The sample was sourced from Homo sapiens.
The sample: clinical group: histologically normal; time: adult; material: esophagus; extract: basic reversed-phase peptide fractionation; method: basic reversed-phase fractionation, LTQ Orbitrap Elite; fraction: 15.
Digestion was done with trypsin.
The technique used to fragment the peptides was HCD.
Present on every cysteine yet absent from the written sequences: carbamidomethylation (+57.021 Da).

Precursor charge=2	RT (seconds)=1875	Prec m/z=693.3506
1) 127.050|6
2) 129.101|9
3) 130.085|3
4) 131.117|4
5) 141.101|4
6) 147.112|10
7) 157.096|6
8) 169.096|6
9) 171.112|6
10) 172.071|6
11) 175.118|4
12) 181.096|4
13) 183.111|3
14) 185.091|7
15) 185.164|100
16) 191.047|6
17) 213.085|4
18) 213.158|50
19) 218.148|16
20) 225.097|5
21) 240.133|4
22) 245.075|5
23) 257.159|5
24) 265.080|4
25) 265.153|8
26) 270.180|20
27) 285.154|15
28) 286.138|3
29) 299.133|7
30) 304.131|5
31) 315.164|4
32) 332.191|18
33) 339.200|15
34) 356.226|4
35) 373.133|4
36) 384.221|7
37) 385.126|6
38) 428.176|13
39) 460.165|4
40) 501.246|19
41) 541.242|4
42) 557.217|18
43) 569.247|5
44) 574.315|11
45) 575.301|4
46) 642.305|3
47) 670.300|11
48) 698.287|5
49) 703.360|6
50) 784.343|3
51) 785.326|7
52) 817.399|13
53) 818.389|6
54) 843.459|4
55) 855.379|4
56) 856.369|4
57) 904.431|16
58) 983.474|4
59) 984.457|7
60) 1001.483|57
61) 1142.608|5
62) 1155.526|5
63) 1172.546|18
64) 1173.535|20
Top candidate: VLGNPSNEELNAK picked at isotope +1 (tentative, 50%) / VLGN(+0.98)PSNEELNAK (doubtful, 35%)
The 1 Da shift has two readings: isotope or deamidation.
Species: Homo sapiens
Observed mass: 1384.687 Da (M+1 peak)
Annotated peaks for the leading candidate: 147.112 is y1 +K, 218.148 is y2 +A, 332.191 is y3 +N, 574.315 is y5 +EL, 703.360 is y6 +E, 817.399 is y7 +N, 904.431 is y8 +S, 1001.483 is y9 +P, 501.246 is y9++, 1172.546 is y11 +GN, 213.158 is b2 +VL, 270.180 is b3 +G, 384.221 is b4 +N, 129.101 is y1-H2O, 130.085 is y1-NH3, 315.164 is y3-NH3, 983.474 is y9-H2O, 984.457 is y9-NH3, 1155.526 is y11-NH3, 185.164 is a2, 356.226 is a4, 157.096 is internal-PS-CO, 171.112 is internal-LG, 172.071 is internal-GN, 185.091 is internal-PS, 285.154 is internal-LGN, 299.133 is internal-NPS, 373.133 is internal-NEE, 428.176 is internal-PSNE, 460.165 is internal-SNEE, 557.217 is internal-PSNEE, 670.300 is internal-PSNEEL